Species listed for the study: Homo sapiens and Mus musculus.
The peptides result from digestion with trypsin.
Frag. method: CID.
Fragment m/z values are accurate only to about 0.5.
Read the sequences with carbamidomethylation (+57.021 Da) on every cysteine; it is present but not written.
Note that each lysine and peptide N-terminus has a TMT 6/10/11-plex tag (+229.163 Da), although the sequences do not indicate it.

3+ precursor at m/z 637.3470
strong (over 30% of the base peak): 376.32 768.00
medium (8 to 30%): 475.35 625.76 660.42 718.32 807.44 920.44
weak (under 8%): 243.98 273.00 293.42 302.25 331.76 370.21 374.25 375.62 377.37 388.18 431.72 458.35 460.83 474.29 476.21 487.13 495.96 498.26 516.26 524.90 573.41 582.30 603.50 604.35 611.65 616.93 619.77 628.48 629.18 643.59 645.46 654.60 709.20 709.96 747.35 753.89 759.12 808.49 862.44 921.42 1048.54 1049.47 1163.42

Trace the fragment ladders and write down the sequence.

At charge 3+, a precursor m/z of 637.3470 gives a neutral mass of 1909.019 Da.

Stepping through the y ions from the C-terminus, beginning from water plus a proton (19.018):
y1 376.32: +357.30 = K(+229.16)
y2 475.35: +99.03 = V
y3 603.50: +128.15 = Q
y4 660.42: +56.92 = G
y5 747.35: +86.93 = S
y6 862.44: +115.09 = D
Gap from the last y ion to MH+: 1047.59 = a gap, not read here

With a proton (1.007) as the starting point, the b ladder from the N-terminus reads:
b? 807.44: +806.43 = a gap, not read here
b? 920.44: +113.00 = L/I
b? 1048.54: +128.10 = Q

Result: [806.43 Da]LQDSGQVK, incomplete where a mass is shown. Read L as L or I.

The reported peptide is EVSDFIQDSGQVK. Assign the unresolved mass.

806.43 = (+229.16)-EVSDF (calculated 806.401)
Calculated mass 1909.020 Da; observed 1909.019 Da.

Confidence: 99%
Ion assignments: y1 (376.32), y2 (475.35), y3 (603.50), y4 (660.42), y5 (747.35), y6 (862.44), y7^2 (495.96), b5 (807.44), b6 (920.44), b6^2 (460.83), b7 (1048.54), b7^2 (524.90), b8^2 (582.30), b10^2 (654.60), b11^2 (718.32), b12^2 (768.00), b10-18^2 (645.46), b12-18^2 (759.12), y9^2 or b9^2 (625.76), y1 isotope (377.37), y2 isotope (476.21), y3 isotope (604.35), b5 isotope (808.49), b6 isotope (921.42), b7 isotope (1049.47)